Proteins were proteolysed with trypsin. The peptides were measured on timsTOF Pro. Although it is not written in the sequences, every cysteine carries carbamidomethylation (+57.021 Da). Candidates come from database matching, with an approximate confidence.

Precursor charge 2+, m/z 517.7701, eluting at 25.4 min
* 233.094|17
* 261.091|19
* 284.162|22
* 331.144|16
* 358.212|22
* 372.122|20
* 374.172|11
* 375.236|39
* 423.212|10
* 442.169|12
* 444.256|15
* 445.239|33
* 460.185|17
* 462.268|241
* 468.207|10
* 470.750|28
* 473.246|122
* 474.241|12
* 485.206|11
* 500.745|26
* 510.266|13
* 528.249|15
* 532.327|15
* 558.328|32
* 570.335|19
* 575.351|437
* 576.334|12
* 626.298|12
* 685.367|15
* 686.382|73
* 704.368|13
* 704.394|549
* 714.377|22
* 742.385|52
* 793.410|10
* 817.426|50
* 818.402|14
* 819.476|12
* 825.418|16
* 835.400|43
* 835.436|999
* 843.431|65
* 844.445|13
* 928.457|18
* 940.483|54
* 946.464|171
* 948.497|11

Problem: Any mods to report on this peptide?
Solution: None to report.

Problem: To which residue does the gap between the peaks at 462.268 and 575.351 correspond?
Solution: It works out to 113.083, which fits leucine or isoleucine (L/I) (residue mass 113.084).

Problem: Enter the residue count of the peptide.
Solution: The peptide has 9 residues.

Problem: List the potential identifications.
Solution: AQMELSTVR, probability 99%

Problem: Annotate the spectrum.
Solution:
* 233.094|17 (int ME-CO)
* 261.091|19 (int ME)
* 284.162|22 (?)
* 331.144|16 (b3)
* 358.212|22 (y3-NH3)
* 372.122|20 (?)
* 374.172|11 (int MEL)
* 375.236|39 (y3)
* 423.212|10 (?)
* 442.169|12 (?)
* 444.256|15 (y4-H2O)
* 445.239|33 (y4-NH3)
* 460.185|17 (b4)
* 462.268|241 (y4)
* 468.207|10 (?)
* 470.750|28 (?)
* 473.246|122 (y8-H2O(2+))
* 474.241|12 (?)
* 485.206|11 (?)
* 500.745|26 (?)
* 510.266|13 (?)
* 528.249|15 (?)
* 532.327|15 (?)
* 558.328|32 (y5-NH3)
* 570.335|19 (?)
* 575.351|437 (y5)
* 576.334|12 (?)
* 626.298|12 (?)
* 685.367|15 (?)
* 686.382|73 (y6-H2O)
* 704.368|13 (?)
* 704.394|549 (y6)
* 714.377|22 (?)
* 742.385|52 (?)
* 793.410|10 (?)
* 817.426|50 (y7-H2O)
* 818.402|14 (y7-NH3)
* 819.476|12 (?)
* 825.418|16 (?)
* 835.400|43 (?)
* 835.436|999 (y7)
* 843.431|65 (?)
* 844.445|13 (?)
* 928.457|18 (?)
* 940.483|54 (?)
* 946.464|171 (y8-NH3)
* 948.497|11 (?)

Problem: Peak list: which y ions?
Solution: y3, y4, y5, y6 and y7.

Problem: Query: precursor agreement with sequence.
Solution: We calculate m/z 517.7686, so the error is +2.9 ppm.

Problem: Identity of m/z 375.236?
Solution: You are looking at y3 at m/z 375.236, which corresponds to the last 3 residues (TVR), charge 1+.